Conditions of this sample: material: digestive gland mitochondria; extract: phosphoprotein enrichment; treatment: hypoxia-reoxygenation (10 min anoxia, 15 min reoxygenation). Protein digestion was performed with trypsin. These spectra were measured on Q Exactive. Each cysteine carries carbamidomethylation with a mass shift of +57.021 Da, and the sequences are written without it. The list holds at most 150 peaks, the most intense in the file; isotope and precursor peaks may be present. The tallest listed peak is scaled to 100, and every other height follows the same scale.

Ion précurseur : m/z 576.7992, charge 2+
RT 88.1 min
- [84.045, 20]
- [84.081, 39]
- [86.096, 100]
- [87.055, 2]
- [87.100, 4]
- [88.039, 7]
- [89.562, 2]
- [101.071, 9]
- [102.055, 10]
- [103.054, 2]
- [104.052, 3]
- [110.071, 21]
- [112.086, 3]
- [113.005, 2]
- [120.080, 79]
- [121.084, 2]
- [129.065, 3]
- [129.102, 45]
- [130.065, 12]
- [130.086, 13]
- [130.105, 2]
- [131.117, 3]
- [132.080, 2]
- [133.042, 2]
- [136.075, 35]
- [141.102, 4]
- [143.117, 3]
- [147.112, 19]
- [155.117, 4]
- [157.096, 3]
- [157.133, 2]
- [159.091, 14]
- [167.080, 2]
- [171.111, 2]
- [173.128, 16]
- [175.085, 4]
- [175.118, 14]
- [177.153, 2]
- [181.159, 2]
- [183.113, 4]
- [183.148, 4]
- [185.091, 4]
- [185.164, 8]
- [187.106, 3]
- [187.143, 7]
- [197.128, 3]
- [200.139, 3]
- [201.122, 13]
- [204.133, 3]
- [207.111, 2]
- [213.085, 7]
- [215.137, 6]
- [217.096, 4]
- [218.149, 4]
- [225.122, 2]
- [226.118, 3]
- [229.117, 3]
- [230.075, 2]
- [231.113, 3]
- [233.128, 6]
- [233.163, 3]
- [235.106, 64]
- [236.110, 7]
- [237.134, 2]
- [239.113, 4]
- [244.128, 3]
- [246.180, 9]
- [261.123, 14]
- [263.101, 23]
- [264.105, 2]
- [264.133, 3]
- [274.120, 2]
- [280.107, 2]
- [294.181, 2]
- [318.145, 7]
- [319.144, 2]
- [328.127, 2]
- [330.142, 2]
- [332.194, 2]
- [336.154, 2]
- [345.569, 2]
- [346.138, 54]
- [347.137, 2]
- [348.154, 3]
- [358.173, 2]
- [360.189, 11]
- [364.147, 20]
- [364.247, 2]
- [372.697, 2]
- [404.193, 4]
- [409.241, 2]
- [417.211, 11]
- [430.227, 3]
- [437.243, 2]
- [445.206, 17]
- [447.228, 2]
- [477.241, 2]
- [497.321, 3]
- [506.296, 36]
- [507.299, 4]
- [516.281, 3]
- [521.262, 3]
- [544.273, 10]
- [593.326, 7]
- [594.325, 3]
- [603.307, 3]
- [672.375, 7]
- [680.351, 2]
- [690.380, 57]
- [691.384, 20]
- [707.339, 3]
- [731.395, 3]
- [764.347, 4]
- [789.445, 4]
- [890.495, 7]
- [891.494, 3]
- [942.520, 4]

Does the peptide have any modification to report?
None to report.

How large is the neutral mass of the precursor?
1151.584 Da, i.e. (m/z − 1.00728) × 2.

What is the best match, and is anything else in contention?
DFTVPSPYVK
Confidence: very strong

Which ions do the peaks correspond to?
{"84.081": "K-17 immonium", "88.039": "a1", "120.080": "F immonium", "121.084": "F immonium iso1", "129.102": "y1-18", "130.086": "y1-17", "130.105": "y1-18 iso1", "136.075": "Y immonium", "147.112": "y1", "157.096": "internal-PS-28", "167.080": "internal-PS-18", "173.128": "internal-TV-28", "183.113": "internal-TV-18", "185.091": "internal-PS", "197.128": "internal-VP", "201.122": "internal-TV", "233.128": "internal-PY-28", "235.106": "a2", "236.110": "a2 iso1", "246.180": "y2", "261.123": "internal-PY", "263.101": "b2", "264.105": "b2 iso1", "330.142": "internal-SPY-18", "336.154": "a3", "346.138": "b3-18", "348.154": "internal-SPY", "360.189": "internal-PYV", "364.147": "b3", "409.241": "y3", "445.206": "b4-18", "506.296": "y4", "507.299": "y4 iso1", "544.273": "internal-PSPYV", "593.326": "y5", "594.325": "y5 iso1", "690.380": "y6", "691.384": "y6 iso1", "789.445": "y7", "890.495": "y8", "891.494": "y8 iso1"}

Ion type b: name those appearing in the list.
b2 and b3.

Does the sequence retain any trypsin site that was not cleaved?
No missed sites.

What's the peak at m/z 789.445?
For m/z 789.445, the assignment is y7: the last 7 residues (VPSPYVK), charge 1+.